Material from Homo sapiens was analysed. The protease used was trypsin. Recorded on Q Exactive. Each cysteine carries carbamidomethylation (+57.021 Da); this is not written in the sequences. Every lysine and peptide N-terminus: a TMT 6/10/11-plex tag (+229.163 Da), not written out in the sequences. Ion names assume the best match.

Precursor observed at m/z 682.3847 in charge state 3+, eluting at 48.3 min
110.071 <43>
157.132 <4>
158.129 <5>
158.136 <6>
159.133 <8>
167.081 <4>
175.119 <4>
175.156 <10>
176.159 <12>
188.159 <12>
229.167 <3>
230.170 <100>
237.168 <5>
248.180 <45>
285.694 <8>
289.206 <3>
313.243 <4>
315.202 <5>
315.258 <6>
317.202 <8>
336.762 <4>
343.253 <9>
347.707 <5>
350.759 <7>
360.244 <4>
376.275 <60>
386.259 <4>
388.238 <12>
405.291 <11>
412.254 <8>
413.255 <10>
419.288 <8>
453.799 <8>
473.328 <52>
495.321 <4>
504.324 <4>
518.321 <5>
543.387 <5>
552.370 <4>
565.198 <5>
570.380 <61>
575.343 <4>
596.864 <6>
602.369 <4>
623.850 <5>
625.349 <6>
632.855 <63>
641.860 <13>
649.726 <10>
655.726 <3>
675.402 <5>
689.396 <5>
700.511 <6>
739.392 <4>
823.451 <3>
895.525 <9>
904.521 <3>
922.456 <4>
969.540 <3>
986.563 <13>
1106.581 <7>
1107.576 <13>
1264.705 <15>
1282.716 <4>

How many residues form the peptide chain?
12 residues in total.

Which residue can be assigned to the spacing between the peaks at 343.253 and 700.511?
Measured gap 357.258 versus residue mass 357.258: a match to lysine (K) with a TMT 6/10/11-plex tag.

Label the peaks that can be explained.
376.275: y1 +K; 473.328: y2 +P; 237.168: y2++; 570.380: y3 +P; 285.694: y3++; 343.253: b1 +I; 700.511: b2 +K; 350.759: b2++; 419.288: b3++ +H; 552.370: y3-H2O; 986.563: b4-H2O; 453.799: b4-H3PO4++; 518.321: b5-H3PO4++; 575.343: b7-H3PO4++; 1264.705: b8-H3PO4; 632.855: b8-H3PO4++; 689.396: b9-H3PO4++; 315.258: a1; 649.726: parent-H3PO4+++; 495.321: internal KH; 110.071: imm. H; 230.170: tag ion

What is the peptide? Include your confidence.
IKHS[+79.9663]EGGDIPPK, probability 0.99

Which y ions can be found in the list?
y1, y2 and y3.

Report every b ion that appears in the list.
b1, b2 and b3.